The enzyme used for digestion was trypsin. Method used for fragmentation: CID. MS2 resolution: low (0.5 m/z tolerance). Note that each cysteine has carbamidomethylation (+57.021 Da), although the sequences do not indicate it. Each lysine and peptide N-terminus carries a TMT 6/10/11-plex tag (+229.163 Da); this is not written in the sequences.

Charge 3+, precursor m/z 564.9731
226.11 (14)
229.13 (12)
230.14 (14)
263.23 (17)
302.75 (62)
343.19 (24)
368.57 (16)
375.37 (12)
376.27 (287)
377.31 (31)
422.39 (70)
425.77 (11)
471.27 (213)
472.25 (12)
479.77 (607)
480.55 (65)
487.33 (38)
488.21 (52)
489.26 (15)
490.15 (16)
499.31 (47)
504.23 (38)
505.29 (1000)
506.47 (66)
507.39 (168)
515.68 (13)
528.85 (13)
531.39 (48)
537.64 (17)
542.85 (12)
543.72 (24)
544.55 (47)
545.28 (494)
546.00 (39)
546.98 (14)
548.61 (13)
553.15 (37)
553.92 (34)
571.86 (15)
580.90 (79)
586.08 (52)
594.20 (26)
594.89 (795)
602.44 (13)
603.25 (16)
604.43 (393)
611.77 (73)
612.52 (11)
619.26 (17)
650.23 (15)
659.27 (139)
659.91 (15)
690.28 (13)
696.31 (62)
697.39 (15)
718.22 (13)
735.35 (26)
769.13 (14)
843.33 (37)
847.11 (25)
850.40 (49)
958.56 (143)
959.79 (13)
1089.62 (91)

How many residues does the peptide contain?
Number of residues: 10.

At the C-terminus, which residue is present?
K, lysine.

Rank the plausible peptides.
IQPQM(ox)DMVEK (0.99)

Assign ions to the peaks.
302.75  y3++
343.19  b1
376.27  y1
377.31  y1 M+1
422.39  b5++
471.27  b2
472.25  b2 M+1
479.77  b6++
487.33  y2-H2O
488.21  y2-NH3
489.26  y2-NH3 M+1
499.31  y6++
505.29  y2
506.47  y2 M+1
545.28  b7++
594.89  b8++
604.43  y3
611.77  y8++
659.27  b9++
696.31  b4
697.39  b4 M+1
735.35  y4
843.33  b5
850.40  y5
958.56  b6
1089.62  b7

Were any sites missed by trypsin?
None.

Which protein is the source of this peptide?
Ketosamine-3-kinase (FN3KRP, Q9HA64, Homo sapiens), residues 173 to 182 (shared; other genes: 1).